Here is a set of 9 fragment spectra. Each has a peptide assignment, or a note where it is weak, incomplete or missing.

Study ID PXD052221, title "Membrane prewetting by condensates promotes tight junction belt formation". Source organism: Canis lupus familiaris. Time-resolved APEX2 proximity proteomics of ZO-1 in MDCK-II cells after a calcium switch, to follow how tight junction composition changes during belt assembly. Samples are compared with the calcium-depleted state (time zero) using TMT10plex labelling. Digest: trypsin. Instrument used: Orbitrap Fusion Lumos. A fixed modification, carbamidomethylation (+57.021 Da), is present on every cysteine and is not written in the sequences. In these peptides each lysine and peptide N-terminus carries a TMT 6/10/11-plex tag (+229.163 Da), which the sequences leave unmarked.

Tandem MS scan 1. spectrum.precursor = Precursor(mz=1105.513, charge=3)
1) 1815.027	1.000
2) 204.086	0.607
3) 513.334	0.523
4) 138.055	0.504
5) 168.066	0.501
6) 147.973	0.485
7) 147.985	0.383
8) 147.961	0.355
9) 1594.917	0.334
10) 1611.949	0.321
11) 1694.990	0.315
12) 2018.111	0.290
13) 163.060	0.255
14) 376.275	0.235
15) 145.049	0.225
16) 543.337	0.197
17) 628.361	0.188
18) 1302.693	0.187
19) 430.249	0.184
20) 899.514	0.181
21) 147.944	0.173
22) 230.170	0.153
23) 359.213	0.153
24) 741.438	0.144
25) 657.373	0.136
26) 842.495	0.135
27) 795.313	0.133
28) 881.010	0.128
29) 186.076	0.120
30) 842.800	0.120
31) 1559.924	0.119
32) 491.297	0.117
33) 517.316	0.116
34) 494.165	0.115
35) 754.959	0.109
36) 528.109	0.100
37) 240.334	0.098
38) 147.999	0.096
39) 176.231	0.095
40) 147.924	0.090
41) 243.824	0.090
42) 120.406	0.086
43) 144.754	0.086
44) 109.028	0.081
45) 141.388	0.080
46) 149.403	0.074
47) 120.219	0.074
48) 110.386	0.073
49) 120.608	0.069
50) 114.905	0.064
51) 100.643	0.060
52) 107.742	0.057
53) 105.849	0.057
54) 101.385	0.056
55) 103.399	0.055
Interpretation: EAIN(HexNAc2Hex8)ITLDHK (fairly confident)
Calculated monoisotopic mass: 3313.5211 Da
Protein: Procollagen-lysine,2-oxoglutarate 5-dioxygenase 2 (PLOD2, A0A8C0QGQ1)
Organism: Canis lupus
Labelled peaks:
m/z 376.275: y1
m/z 513.334: y2
m/z 628.361: y3
m/z 741.438: y4
m/z 842.495: y5
m/z 359.213: b1
m/z 430.249: b2
m/z 543.337: b3
m/z 657.373: b4
m/z 138.055: oxonium HexNAc fragment
m/z 168.066: oxonium HexNAc-2H2O
m/z 186.076: oxonium HexNAc-H2O
m/z 204.086: oxonium HexNAc
m/z 1611.949: Y0
m/z 1815.027: Y1
m/z 2018.111: Y2
m/z 230.170: tag ion

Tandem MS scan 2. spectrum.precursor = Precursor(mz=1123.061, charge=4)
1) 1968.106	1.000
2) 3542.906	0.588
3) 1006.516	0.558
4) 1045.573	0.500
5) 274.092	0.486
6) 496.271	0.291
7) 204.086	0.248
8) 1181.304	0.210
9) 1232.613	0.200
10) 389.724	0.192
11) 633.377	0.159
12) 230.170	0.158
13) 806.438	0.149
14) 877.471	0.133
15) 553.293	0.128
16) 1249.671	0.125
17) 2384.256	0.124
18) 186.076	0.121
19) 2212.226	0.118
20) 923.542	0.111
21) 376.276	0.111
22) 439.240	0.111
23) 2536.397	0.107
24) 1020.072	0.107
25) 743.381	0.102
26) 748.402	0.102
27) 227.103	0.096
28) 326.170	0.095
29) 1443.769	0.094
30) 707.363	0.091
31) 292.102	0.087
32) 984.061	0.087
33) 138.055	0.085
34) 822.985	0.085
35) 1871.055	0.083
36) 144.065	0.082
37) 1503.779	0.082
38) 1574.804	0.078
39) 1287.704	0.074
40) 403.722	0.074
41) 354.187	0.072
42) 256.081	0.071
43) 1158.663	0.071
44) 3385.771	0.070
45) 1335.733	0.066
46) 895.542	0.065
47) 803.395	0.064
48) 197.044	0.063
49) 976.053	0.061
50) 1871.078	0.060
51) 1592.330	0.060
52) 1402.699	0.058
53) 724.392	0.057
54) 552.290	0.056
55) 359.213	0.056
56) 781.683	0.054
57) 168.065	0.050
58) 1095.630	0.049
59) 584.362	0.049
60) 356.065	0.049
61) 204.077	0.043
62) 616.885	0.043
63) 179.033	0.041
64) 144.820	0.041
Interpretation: EHGPGVAEPEVATAPPEKEIPSLDQEK plus O-linked sugar of composition HexNAc1Hex1NeuAc2 (+947.323 Da), site not determined (fairly confident)
Labelled peaks:
m/z 376.276: y1
m/z 633.377: y3
m/z 748.402: y4
m/z 1045.573: y7
m/z 1158.663: y8
m/z 1287.704: y9
m/z 822.985: y10(2+)
m/z 1871.055: y12
m/z 1968.106: y13
m/z 1020.072: y14(2+)
m/z 2536.397: y19
m/z 359.213: b1
m/z 496.271: b2
m/z 553.293: b3
m/z 707.363: b5
m/z 354.187: b5(2+)
m/z 806.438: b6
m/z 403.722: b6(2+)
m/z 877.471: b7
m/z 439.240: b7(2+)
m/z 1006.516: b8
m/z 552.290: b9(2+)
m/z 1232.613: b10
m/z 1503.779: b13
m/z 1574.804: b14
m/z 2384.256: b19
m/z 976.053: y13-NH3(2+)
m/z 743.381: b13-H2O(2+)
m/z 138.055: oxonium HexNAc fragment
m/z 144.065: oxonium HexNAc fragment
m/z 168.065: oxonium HexNAc-2H2O
m/z 186.076: oxonium HexNAc-H2O
m/z 204.086: oxonium HexNAc
m/z 274.092: oxonium NeuAc-H2O
m/z 292.102: oxonium NeuAc
m/z 1181.304: Y0(3+)
m/z 227.103: internal-EP
m/z 326.170: internal-PEV
m/z 584.362: internal-PEK
m/z 923.542: internal-PPEKEI
m/z 230.170: tag ion

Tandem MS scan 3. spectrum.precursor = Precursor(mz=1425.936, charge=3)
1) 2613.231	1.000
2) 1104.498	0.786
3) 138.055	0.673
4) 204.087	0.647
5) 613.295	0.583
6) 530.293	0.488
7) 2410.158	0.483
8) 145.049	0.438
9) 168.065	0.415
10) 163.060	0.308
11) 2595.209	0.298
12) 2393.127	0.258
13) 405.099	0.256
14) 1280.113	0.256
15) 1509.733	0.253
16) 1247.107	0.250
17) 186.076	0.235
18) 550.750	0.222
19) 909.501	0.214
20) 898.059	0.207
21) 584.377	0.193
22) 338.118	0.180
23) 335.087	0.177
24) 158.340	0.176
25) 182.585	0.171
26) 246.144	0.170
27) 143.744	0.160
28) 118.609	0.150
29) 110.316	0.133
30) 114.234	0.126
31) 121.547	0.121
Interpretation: unassigned

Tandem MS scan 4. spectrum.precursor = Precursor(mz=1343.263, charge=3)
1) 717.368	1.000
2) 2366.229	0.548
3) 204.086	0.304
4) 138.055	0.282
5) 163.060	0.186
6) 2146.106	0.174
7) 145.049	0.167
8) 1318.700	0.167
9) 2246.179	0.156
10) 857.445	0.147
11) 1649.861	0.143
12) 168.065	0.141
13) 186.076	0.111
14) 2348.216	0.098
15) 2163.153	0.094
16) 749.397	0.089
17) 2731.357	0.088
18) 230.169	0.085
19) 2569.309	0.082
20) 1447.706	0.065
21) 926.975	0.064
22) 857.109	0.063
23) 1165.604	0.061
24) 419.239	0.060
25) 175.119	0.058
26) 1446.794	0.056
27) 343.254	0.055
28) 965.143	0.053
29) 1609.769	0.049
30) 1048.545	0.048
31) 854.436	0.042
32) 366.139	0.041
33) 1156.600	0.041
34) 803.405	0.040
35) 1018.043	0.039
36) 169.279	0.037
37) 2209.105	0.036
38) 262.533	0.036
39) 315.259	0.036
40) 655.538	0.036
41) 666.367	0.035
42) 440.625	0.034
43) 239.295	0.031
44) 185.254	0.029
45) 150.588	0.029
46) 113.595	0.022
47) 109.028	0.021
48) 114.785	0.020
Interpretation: IN(HexNAc2Hex9)TTADEKDPSNPFR (fairly confident)
Calculated monoisotopic mass: 4026.7715 Da
Labelled peaks:
m/z 175.119: y1
m/z 419.239: y3
m/z 717.368: y6
m/z 1318.700: y9
m/z 803.405: y12(2+)
m/z 343.254: b1
m/z 1446.794: b9
m/z 315.259: a1
m/z 138.055: oxonium HexNAc fragment
m/z 168.065: oxonium HexNAc-2H2O
m/z 186.076: oxonium HexNAc-H2O
m/z 204.086: oxonium HexNAc
m/z 366.139: oxonium HexHexNAc
m/z 857.109: Y2(3+)
m/z 965.143: Y4(3+)
m/z 2163.153: Y0
m/z 2366.229: Y1
m/z 2569.309: Y2
m/z 2731.357: Y3
m/z 230.169: tag ion
m/z 857.445: Y2(3+) M+1

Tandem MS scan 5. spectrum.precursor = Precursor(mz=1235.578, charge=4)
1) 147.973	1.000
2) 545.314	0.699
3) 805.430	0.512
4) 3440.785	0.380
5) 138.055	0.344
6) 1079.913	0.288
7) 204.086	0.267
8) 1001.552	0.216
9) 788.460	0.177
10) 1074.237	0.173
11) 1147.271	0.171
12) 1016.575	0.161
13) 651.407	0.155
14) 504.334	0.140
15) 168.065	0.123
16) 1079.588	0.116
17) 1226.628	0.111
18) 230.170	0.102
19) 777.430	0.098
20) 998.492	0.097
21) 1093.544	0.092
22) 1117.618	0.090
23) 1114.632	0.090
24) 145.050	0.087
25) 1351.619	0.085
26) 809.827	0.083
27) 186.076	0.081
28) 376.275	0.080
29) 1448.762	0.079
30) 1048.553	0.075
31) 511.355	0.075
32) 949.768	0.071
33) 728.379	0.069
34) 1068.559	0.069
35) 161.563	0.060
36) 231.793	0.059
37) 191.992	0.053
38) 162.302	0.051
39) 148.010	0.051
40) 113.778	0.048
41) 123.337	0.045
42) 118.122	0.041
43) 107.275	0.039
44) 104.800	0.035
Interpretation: SLDPYPVLNQAQALEN(HexNAc2Hex8)HTEVHFQK (fairly confident)
Calculated monoisotopic mass: 4938.2845 Da
Labelled peaks:
m/z 376.275: y1
m/z 504.334: y2
m/z 651.407: y3
m/z 788.460: y4
m/z 1016.575: y6
m/z 1117.618: y7
m/z 545.314: b3
m/z 805.430: b5
m/z 1001.552: b7
m/z 1114.632: b8
m/z 777.430: a5
m/z 138.055: oxonium HexNAc fragment
m/z 168.065: oxonium HexNAc-2H2O
m/z 186.076: oxonium HexNAc-H2O
m/z 204.086: oxonium HexNAc
m/z 1079.588: Y0(3+)
m/z 1147.271: Y1(3+)
m/z 230.170: tag ion

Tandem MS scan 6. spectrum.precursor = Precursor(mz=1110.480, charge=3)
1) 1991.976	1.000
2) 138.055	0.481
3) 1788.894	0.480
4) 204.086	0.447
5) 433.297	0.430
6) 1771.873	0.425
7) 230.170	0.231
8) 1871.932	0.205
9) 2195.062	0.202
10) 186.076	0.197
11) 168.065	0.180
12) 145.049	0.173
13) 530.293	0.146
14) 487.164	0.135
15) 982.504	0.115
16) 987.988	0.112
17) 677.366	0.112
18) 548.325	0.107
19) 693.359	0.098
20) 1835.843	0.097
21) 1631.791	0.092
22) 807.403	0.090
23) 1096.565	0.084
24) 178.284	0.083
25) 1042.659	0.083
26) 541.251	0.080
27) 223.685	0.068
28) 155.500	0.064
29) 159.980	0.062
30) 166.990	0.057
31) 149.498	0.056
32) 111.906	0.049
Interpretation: YHYN(HexNAc2Hex7)GTFEDGK (fairly confident)
Calculated monoisotopic mass: 3328.4170 Da
Protein: peptidylprolyl isomerase (FKBP10, A0A8C0YU11)
Organism: Canis lupus
Labelled peaks:
m/z 433.297: y2
m/z 548.325: y3
m/z 677.366: y4
m/z 982.504: y7
m/z 1096.565: y8
m/z 530.293: b2
m/z 693.359: b3
m/z 807.403: b4
m/z 138.055: oxonium HexNAc fragment
m/z 168.065: oxonium HexNAc-2H2O
m/z 186.076: oxonium HexNAc-H2O
m/z 204.086: oxonium HexNAc
m/z 1788.894: Y0
m/z 1991.976: Y1
m/z 2195.062: Y2
m/z 230.170: tag ion

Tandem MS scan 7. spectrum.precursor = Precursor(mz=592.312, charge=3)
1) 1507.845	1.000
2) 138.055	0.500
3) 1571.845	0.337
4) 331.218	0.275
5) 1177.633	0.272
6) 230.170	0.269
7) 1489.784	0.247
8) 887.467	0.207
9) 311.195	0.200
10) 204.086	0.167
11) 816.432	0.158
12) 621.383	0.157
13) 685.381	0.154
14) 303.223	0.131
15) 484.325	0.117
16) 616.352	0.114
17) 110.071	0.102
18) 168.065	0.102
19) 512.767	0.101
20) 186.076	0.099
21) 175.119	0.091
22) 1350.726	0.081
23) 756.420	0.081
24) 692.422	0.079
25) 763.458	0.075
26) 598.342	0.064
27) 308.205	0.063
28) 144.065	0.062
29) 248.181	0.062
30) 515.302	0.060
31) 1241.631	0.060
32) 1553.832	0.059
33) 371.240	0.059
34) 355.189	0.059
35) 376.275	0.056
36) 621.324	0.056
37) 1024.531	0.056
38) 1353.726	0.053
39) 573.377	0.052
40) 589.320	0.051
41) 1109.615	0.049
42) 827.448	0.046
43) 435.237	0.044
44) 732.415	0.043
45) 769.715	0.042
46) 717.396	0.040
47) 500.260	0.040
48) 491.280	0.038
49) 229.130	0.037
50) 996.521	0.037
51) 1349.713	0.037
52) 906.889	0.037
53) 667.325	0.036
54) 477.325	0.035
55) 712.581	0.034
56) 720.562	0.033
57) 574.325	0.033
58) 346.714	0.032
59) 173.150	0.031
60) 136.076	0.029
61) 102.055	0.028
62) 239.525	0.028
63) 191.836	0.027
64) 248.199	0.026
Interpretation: TPSTEAAHIM(ox)LR plus O-linked sugar of composition HexNAc1 (+203.079 Da), site not determined (fairly confident)
Labelled peaks:
m/z 175.119: y1
m/z 435.237: y3
m/z 685.381: y5
m/z 756.420: y6
m/z 827.448: y7
m/z 1241.631: y11
m/z 621.324: y11(2+)
m/z 331.218: b1
m/z 515.302: b3
m/z 616.352: b4
m/z 816.432: b6
m/z 887.467: b7
m/z 1024.531: b8
m/z 512.767: b8(2+)
m/z 371.240: y3-CH4SO
m/z 484.325: y4-CH4SO
m/z 621.383: y5-CH4SO
m/z 692.422: y6-CH4SO
m/z 763.458: y7-CH4SO
m/z 1177.633: y11-CH4SO
m/z 589.320: y11-CH4SO(2+)
m/z 598.342: b4-H2O
m/z 303.223: a1
m/z 138.055: oxonium HexNAc fragment
m/z 144.065: oxonium HexNAc fragment
m/z 168.065: oxonium HexNAc-2H2O
m/z 186.076: oxonium HexNAc-H2O
m/z 204.086: oxonium HexNAc
m/z 1571.845: Y0
m/z 102.055: imm(E)
m/z 110.071: imm(H)
m/z 230.170: tag ion

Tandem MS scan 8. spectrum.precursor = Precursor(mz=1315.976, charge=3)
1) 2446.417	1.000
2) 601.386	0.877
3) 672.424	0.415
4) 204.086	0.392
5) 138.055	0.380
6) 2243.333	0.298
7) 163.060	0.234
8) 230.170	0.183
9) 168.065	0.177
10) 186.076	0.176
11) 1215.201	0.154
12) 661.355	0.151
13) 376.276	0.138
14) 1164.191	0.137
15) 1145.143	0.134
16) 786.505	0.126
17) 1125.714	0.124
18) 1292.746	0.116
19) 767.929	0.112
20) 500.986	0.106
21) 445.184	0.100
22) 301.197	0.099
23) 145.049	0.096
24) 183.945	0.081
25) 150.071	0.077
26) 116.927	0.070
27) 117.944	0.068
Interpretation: QKN(HexNAc2Hex8)SSDIVQIAPQK (fairly confident)
Calculated monoisotopic mass: 3944.9067 Da
Protein: Integrin beta (ITGB6, A0A8C0NCE4)
Organism: Canis lupus
Labelled peaks:
m/z 376.276: y1
m/z 601.386: y3
m/z 301.197: y3(2+)
m/z 672.424: y4
m/z 1125.714: y8
m/z 138.055: oxonium HexNAc fragment
m/z 168.065: oxonium HexNAc-2H2O
m/z 186.076: oxonium HexNAc-H2O
m/z 204.086: oxonium HexNAc
m/z 2243.333: Y0
m/z 2446.417: Y1
m/z 230.170: tag ion

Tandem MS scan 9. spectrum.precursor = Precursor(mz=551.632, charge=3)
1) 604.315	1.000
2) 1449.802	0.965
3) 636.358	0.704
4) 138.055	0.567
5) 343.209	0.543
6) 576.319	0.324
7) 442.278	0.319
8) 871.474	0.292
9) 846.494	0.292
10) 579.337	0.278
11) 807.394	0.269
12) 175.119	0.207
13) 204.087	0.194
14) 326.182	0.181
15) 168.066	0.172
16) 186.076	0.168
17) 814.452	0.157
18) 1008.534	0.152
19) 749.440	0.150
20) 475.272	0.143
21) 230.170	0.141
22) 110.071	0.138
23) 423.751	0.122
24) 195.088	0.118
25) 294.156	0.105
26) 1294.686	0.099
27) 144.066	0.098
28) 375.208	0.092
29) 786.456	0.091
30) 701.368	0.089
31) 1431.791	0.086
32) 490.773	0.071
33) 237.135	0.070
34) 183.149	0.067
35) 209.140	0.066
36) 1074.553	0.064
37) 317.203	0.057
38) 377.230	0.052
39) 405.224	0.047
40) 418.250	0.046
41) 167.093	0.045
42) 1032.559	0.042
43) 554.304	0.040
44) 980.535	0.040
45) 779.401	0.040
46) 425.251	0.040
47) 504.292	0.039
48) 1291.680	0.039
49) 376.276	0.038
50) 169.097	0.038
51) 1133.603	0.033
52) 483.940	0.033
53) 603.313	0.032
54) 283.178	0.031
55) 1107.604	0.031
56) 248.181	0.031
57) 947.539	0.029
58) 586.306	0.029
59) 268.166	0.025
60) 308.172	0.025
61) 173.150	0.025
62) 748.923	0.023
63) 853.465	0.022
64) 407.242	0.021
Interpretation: STGEPLGHVPAR with O-linked sugar of composition HexNAc1 (+203.079 Da) (unlocalised) (fairly confident)
Labelled peaks:
m/z 175.119: y1
m/z 343.209: y3
m/z 442.278: y4
m/z 579.337: y5
m/z 636.358: y6
m/z 749.440: y7
m/z 846.494: y8
m/z 423.751: y8(2+)
m/z 1032.559: y10
m/z 1133.603: y11
m/z 317.203: b1
m/z 418.250: b2
m/z 475.272: b3
m/z 604.315: b4
m/z 701.368: b5
m/z 814.452: b6
m/z 871.474: b7
m/z 1008.534: b8
m/z 1107.604: b9
m/z 554.304: b9(2+)
m/z 326.182: y3-NH3
m/z 425.251: y4-NH3
m/z 586.306: b4-H2O
m/z 853.465: b7-H2O
m/z 576.319: a4
m/z 786.456: a6
m/z 980.535: a8
m/z 138.055: oxonium HexNAc fragment
m/z 144.066: oxonium HexNAc fragment
m/z 168.066: oxonium HexNAc-2H2O
m/z 186.076: oxonium HexNAc-H2O
m/z 204.087: oxonium HexNAc
m/z 483.940: Y0(3+)
m/z 1449.802: Y0
m/z 167.093: internal-GH-CO
m/z 169.097: internal-PA
m/z 195.088: internal-GH
m/z 209.140: internal-HV-CO
m/z 237.135: internal-HV
m/z 268.166: internal-PLG
m/z 294.156: internal-GHV
m/z 308.172: internal-LGH
m/z 405.224: internal-PLGH
m/z 407.242: internal-LGHV
m/z 504.292: internal-PLGHV
m/z 110.071: imm(H)
m/z 230.170: tag ion